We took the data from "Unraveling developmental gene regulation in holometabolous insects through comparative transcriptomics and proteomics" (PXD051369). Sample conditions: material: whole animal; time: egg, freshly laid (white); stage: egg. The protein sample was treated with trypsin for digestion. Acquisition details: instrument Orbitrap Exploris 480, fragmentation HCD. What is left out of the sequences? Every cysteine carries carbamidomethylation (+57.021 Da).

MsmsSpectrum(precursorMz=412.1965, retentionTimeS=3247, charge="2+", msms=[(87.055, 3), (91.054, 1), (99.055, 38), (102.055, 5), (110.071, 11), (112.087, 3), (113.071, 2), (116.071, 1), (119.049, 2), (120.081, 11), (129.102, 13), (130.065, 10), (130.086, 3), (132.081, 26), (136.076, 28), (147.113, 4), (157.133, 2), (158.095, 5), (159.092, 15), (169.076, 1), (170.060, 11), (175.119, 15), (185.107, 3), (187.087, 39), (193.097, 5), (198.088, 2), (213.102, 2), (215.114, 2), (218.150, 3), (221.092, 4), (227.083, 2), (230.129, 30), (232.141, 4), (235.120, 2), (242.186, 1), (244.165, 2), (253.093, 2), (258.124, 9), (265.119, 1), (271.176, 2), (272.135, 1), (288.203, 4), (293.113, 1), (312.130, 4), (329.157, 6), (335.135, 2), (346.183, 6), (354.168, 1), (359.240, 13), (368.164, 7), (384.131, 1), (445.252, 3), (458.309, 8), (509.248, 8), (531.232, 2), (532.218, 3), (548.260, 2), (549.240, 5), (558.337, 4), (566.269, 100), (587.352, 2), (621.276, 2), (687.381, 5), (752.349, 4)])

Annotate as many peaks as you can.
m/z 175.119: y1
m/z 232.141: y2
m/z 346.183: y3
m/z 509.248: y4
m/z 566.269: y5
m/z 752.349: y6
m/z 258.124: b2
m/z 158.095: y1-NH3
m/z 215.114: y2-NH3
m/z 329.157: y3-NH3
m/z 549.240: y5-NH3
m/z 368.164: y6-NH3²⁺
m/z 230.129: a2
m/z 193.097: internal GY-CO
m/z 221.092: internal GY
m/z 335.135: internal GYN
m/z 87.055: Imm-N
m/z 112.087: Imm-R-NH3
m/z 136.076: Imm-Y
m/z 159.092: Imm-W

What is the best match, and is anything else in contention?
AWGYNGR, probability 99%

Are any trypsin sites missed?
None.

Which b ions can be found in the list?
b2.

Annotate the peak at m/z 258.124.
The ion observed at m/z 258.124 is b2. It represents the first 2 residues (AW), charge 1+.